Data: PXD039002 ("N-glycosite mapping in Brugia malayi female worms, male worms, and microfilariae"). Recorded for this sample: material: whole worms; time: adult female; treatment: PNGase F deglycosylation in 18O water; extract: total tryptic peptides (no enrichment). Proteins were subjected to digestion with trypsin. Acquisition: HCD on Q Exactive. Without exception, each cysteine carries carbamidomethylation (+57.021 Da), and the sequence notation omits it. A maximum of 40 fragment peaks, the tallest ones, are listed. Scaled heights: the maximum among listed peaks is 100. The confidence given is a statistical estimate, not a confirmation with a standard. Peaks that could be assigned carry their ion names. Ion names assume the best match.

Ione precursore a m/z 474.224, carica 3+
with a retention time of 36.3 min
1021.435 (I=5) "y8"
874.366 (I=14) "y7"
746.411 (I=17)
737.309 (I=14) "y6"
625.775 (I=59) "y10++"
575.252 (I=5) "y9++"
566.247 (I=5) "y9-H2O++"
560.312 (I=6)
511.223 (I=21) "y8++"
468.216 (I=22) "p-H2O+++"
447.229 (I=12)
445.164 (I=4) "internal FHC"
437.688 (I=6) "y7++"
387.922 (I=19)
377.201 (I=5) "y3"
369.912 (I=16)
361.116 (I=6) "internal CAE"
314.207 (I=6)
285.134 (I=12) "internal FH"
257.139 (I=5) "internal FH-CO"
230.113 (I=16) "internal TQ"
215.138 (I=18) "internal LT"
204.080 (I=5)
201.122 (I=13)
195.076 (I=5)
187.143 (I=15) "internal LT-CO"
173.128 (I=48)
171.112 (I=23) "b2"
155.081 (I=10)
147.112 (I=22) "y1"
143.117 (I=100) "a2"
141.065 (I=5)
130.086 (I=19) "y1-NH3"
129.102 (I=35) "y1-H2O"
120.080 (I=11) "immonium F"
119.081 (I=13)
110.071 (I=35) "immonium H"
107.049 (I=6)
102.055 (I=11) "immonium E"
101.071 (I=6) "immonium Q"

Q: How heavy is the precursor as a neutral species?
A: M = (m/z − 1.00728) × 3 = 1419.650 Da.

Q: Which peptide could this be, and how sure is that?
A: GLTQFHCAETEK
Chance of being right: 99%

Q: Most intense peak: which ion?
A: mz=143.117; ion=a2; description=the first 2 residues (GL), charge 1+, minus CO